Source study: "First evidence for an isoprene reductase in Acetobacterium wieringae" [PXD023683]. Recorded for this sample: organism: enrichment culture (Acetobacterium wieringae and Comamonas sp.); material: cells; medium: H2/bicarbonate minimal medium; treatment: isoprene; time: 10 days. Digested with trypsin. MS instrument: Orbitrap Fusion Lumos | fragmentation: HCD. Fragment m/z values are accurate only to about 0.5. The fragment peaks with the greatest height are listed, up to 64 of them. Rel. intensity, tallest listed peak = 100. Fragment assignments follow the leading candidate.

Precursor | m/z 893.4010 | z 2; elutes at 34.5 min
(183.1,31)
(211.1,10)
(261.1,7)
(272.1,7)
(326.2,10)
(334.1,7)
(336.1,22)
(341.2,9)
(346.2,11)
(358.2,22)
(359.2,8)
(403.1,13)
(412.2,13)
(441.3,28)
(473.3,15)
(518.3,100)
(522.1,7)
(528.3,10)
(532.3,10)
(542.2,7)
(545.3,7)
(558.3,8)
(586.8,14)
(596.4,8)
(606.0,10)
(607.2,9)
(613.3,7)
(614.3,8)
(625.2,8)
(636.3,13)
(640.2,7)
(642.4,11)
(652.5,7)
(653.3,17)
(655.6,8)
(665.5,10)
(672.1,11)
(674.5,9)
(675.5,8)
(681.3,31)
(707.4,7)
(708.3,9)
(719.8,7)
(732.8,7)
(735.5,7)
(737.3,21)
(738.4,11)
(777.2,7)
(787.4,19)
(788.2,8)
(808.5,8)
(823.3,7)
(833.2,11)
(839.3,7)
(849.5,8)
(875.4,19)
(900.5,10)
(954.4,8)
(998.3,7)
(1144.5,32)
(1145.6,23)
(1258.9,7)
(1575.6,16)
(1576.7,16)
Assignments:
183.1 a2
211.1 b2
261.1 y2
326.2 b3
341.2 y3-NH3
358.2 y3
441.3 b4
473.3 y4
528.3 b5
614.3 a6
625.2 b6-NH3
636.3 y5
642.4 b6
737.3 y6
738.4 y6 13C
900.5 y7
1144.5 y9
1145.6 y9 13C
1575.6 y13
1576.7 y13 13C
Plausible peptides:
- PIDDSNPFYTYDPNK | very strong, 99%
PTMs: none; Chemical formula: C81H112N18O28; Monoisotopic mass: 1784.7893 Da; Share of listed intensity explained: 37%; Cleavages seen: 11 of 14; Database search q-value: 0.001; Observed mass: 1784.787 Da